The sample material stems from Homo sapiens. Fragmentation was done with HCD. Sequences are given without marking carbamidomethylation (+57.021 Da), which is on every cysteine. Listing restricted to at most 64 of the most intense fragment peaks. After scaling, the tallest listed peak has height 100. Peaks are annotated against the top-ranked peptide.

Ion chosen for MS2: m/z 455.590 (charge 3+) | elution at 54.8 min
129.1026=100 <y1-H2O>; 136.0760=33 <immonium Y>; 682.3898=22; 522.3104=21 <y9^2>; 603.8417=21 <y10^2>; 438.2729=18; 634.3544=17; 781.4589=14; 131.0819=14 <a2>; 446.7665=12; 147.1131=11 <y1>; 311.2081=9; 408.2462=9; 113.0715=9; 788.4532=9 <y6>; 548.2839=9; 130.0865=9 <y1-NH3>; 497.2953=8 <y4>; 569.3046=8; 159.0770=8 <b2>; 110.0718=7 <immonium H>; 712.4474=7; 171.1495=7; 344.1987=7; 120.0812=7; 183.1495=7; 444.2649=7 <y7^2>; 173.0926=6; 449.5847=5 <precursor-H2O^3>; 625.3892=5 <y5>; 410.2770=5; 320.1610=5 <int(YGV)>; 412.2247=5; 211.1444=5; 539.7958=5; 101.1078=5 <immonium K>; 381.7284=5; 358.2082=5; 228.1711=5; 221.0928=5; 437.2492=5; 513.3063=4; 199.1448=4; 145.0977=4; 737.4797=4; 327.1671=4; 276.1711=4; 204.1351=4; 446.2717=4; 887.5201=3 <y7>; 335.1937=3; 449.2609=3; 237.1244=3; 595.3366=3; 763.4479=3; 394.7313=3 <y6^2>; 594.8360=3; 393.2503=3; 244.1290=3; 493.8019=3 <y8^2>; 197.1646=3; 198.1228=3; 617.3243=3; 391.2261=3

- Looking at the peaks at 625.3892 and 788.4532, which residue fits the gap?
  The two peaks differ by 163.0640; this matches tyrosine (Y), residue mass 163.0633.

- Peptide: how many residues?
  12 residues in total.

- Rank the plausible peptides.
  1) GTYGVVYKGRHK (90%)

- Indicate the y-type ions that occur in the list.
  y1, y4, y5, y6, y7, y8, y9 and y10.

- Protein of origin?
  Cyclin-dependent kinase 1 (CDK1, P06493), residues 13 to 24.

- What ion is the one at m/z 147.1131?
  m/z 147.1131 = y1; the last residue (K), charge 1+.